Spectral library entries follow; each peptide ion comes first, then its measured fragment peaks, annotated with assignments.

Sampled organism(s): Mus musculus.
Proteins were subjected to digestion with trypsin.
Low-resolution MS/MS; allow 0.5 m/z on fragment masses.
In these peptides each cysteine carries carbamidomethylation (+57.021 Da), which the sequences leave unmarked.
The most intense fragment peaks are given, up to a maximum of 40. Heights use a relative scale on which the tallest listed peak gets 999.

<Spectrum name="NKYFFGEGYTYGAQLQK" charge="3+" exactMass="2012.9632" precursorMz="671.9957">
<mz_values>102.09 120.08 129.08 130.07 136.14 137.07 147.08 187.15 193.09 226.16 237.16 242.16 243.13 244.12 257.14 258.12 275.21 328.18 370.23 371.22 388.22 389.10 406.25 481.22 482.24 498.38 502.30 516.35 553.31 587.44 627.36 644.38 645.34 698.41 700.38 807.47 808.43 908.51 909.54 943.52</mz_values>
<intensity_values>81 281 396 98 999 81 89 143 93 114 174 75 115 114 190 151 143 83 98 71 155 76 94 74 75 92 88 84 119 116 74 472 203 156 74 258 150 220 94 103</intensity_values>
<assignment>"" "imm(F)" "y1-H2O" "" "imm(Y)" "" "y1" "" "" "b2-NH3" "" "" "b2" "" "y2-H2O" "" "y2" "" "y3-H2O" "" "y3 or b3-H2O" "" "b3" "" "" "y4-H2O" "" "y4" "b4" "y5" "y6-NH3" "y6" "y6 M+1" "" "b5" "y7" "y7 M+1" "y8" "y8 M+1" "b8"</assignment>
</Spectrum>
How sure: almost certain

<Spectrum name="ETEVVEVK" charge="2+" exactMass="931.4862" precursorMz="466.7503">
<mz_values>102.10 110.11 120.11 129.08 130.09 136.08 140.11 147.10 155.07 158.05 167.08 169.16 171.23 172.09 173.08 175.09 183.12 185.11 193.10 195.07 201.15 203.17 213.09 229.13 240.15 246.23 298.25 314.12 324.22 328.19 342.20 357.22 375.23 449.20 457.32 460.39 474.34 475.33 573.41 702.40</mz_values>
<intensity_values>616 398 298 966 537 744 513 701 267 272 226 342 245 452 248 526 263 542 268 364 335 272 457 572 265 946 238 223 397 425 346 786 374 261 235 225 999 229 530 309</intensity_values>
<assignment>"a1" "" "" "y1-H2O" "" "" "" "y1" "" "" "" "" "" "" "" "" "" "" "" "" "" "a2" "b2-H2O" "" "" "y2" "" "" "" "" "b3-H2O" "" "y3" "" "y4-NH3" "" "y4" "y4 M+1" "y5" "y6"</assignment>
</Spectrum>
How sure: almost certain